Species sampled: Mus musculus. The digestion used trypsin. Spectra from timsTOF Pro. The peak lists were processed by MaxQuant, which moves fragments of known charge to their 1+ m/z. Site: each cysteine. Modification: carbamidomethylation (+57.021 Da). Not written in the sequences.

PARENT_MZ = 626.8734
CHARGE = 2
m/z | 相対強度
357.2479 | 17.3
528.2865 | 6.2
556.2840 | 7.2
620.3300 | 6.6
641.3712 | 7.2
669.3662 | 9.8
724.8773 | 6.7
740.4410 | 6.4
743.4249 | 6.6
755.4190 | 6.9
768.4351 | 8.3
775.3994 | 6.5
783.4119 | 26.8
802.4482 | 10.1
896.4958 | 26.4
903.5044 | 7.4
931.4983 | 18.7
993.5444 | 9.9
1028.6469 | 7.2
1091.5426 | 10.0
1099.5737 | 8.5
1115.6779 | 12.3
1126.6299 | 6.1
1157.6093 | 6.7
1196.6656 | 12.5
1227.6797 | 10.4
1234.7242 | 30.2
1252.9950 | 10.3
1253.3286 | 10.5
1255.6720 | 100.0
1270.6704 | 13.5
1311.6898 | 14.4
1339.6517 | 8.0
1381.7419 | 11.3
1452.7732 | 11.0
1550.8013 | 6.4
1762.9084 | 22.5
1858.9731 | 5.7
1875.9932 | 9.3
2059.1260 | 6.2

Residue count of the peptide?
Peptide length = 11 residues.

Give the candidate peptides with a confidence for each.
HSLNAFLLPIK
Reliability: very strong, 99%
Alternatives: none close

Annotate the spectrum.
357.25 is y3, 755.42 is a7, 783.41 is b7, 896.50 is b8, 993.54 is b9, 1028.65 is y9, 1115.68 is y10

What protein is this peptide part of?
GMP synthase [glutamine-hydrolyzing] (Gmps, Q3THK7), residues 505 to 515.